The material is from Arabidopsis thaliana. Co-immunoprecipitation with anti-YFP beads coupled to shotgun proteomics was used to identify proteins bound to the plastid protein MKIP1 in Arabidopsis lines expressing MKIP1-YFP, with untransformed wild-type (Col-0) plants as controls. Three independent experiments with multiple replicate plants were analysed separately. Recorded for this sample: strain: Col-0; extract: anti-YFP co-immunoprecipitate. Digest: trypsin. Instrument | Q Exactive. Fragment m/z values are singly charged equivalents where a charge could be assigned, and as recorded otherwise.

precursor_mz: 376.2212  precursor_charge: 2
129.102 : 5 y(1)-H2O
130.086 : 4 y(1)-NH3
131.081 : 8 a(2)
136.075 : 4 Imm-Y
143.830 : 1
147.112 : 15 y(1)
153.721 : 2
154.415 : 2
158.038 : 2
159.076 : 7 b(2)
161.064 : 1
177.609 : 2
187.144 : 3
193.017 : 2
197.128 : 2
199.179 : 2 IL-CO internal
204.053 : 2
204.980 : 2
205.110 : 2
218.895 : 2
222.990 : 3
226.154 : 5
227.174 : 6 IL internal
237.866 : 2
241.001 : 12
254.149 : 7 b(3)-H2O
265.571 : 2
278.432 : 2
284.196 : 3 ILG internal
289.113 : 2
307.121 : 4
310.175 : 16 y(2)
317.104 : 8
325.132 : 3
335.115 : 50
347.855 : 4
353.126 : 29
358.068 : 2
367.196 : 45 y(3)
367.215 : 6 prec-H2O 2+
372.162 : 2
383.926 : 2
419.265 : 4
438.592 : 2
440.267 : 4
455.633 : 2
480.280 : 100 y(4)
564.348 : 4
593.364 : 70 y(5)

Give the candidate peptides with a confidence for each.
GTILGYK, probability 99%

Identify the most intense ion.
m/z 480.280 is identified as y(4), representing the last 4 residues (LGYK), charge 1+.

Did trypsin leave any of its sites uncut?
None present.

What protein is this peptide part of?
Large ribosomal subunit protein eL33w (RPL35AA, Q9LMK0), residues 16 to 22; number of other genes with the same peptide: 1.